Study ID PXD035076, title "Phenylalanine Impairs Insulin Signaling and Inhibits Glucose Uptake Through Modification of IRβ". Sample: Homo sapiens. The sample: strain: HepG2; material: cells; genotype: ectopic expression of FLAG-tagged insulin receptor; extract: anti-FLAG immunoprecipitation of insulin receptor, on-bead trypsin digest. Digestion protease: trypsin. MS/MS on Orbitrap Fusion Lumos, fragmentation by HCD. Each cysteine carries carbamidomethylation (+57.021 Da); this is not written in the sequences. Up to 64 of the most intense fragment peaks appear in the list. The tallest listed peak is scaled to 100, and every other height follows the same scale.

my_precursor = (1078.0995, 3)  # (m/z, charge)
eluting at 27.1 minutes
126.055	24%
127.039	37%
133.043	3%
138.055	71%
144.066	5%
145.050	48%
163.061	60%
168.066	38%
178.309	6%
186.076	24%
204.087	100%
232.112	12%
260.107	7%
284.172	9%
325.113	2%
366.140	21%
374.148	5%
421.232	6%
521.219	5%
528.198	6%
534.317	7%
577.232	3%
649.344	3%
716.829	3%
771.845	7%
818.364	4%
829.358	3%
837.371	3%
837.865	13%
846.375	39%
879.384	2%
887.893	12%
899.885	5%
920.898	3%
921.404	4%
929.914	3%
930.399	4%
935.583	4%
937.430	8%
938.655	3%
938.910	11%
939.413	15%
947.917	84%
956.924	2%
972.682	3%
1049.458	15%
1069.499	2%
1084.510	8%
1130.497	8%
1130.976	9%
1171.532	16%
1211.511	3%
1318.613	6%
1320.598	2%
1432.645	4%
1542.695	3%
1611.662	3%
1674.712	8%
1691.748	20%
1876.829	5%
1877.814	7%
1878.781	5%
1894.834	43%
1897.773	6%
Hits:
1. CVN(HexNAc2Hex7)FSFCQDLHHK [0.90]
Modified residues: an N-glycan of composition HexNAc2Hex7 on N3
Elemental formula: C131H202N24O66S2
Monoisotopic mass: 3231.2629 Da
Error: +4.2 ppm
Backbone bonds with an ion: 9 of 12
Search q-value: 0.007
Source protein: Insulin receptor (INSR, P06213)
Residues: 280-292
Protein's organism: Homo sapiens
Precursor neutral mass: 3231.277 Da
Order taken from the database: C1-V2, C7-Q8, H12-K13
Labelled peaks: a1 at 133.043, HexNAc fragment at 138.055, HexNAc fragment at 144.066, HexNAc-2H2O at 168.066, HexNAc-H2O at 186.076, HexNAc at 204.087, a2 at 232.112, b2 at 260.107, y2 at 284.172, HexHexNAc at 366.140, b3 at 374.148, y3 at 421.232, b4 at 521.219, Hex2HexNAc at 528.198, y4 at 534.317, y5 at 649.344, y11^2+ at 716.829, Y0^2+ at 846.375, y7 at 937.430, Y1^2+ at 947.917, Y2^2+ at 1049.458, y8 at 1084.510, y9 at 1171.532, Y4^2+ at 1211.511, y10 at 1318.613, y11 at 1432.645, Y0 at 1691.748, Y1 at 1894.834